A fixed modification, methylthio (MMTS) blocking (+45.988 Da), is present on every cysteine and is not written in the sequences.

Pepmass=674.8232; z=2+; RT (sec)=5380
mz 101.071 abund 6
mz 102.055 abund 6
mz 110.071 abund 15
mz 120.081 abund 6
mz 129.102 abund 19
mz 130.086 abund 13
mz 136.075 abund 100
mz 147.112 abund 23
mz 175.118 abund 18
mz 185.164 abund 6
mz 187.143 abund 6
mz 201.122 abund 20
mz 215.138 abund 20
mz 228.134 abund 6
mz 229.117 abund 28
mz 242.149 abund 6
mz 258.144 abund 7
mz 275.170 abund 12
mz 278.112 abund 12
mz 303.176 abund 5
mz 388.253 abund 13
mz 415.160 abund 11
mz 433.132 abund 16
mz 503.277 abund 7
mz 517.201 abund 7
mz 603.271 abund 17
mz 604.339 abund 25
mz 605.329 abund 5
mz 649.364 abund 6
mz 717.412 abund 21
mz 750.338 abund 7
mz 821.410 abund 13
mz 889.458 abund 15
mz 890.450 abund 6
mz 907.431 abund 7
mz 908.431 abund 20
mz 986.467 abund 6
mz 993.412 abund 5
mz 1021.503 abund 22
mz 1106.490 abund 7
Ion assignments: {"147.11": "y1", "275.17": "y2", "388.25": "y3", "503.28": "y4", "717.41": "y6", "889.46": "y8", "517.20": "b5", "129.10": "y1-H2O", "130.09": "y1-NH3", "258.14": "y2-NH3", "986.47": "y9-NH3", "187.14": "internal LT-CO", "201.12": "internal DL-CO", "215.14": "internal LT", "229.12": "internal DL", "242.15": "internal LQ", "278.11": "internal YN", "101.07": "Imm-Q", "136.08": "Imm-Y"}
First choice: [-17.0265]-QAYNGDLTDLQK (confidence 0.99)
Modifications: cyclisation to pyroglutamate on the N-terminus; Calculated monoisotopic mass: 1347.6307 Da; Precursor error: +0.9 ppm; Share of listed intensity explained: 60%; Bonds covered: 7 of 11; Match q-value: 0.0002; From protein: Glutamate 5-kinase (PRO1, P32264); Location: 270-281; Precursor neutral mass: 1347.632 Da; Order not fixed by the main ion series: Q1-N4, L7-T8

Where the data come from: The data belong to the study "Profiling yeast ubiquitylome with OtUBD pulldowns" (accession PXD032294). The sample originates from Saccharomyces cerevisiae. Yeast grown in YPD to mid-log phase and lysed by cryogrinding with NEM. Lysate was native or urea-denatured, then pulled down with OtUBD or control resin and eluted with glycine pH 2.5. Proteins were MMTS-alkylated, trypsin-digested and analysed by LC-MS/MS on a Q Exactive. Sample conditions: material: whole cell lysate, affinity pulldown eluate; medium: YPD; time: mid-exponential phase. Digestion protease: trypsin. Mass spectrometer used: Q Exactive.